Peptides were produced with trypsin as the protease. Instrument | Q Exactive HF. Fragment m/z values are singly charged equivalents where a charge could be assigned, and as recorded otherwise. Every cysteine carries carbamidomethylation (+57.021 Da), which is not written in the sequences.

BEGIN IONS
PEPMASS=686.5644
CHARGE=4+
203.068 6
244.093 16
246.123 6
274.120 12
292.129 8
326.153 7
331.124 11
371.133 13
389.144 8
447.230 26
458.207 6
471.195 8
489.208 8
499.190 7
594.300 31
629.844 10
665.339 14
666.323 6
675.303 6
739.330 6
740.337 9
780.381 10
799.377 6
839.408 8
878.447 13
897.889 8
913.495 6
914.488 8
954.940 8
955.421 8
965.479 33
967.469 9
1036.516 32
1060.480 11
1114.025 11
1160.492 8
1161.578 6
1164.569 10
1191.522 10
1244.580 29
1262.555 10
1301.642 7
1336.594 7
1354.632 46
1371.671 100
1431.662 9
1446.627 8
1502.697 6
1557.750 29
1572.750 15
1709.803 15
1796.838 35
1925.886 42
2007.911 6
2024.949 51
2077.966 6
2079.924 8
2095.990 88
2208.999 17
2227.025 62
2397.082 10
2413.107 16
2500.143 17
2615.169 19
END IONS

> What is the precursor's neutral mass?
Taking the proton mass 1.00728 off the m/z and then multiplying by 4 gives 2742.228 Da.

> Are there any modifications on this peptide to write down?
The answer is no.

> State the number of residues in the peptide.
Its length is 26 residues.

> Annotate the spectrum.
447.230 is y4; 594.300 is y5; 665.339 is y6; 878.447 is y8; 965.479 is y9; 1036.516 is y10; 1164.569 is y11; 1301.642 is y12; 1572.750 is y15; 1709.803 is y16; 1796.838 is y17; 1925.886 is y18; 2024.949 is y19; 2095.990 is y20; 2227.025 is y21; 1114.025 is y21 2+; 2413.107 is y22; 2500.143 is y23; 2615.169 is y24; 244.093 is b3; 331.124 is b4; 954.940 is y18-NH3 2+; 2007.911 is y19-NH3; 2077.966 is y20-H2O; 499.190 is b5-H2O; 203.068 is int DS; 246.123 is int SW-CO; 274.120 is int SW; 371.133 is int DSW-H2O; 389.144 is int DSW

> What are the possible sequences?
GADSWMAVESHAAEHQASVNAFSNAR, probability 99%

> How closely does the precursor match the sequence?
By calculation the m/z is 686.5624, which means an error of +2.9 ppm.

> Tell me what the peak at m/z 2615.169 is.
The peak at m/z 2615.169 is assigned to y24, which represents the last 24 residues (DSWMAVESHAAEHQASVNAFSNAR), charge 1+.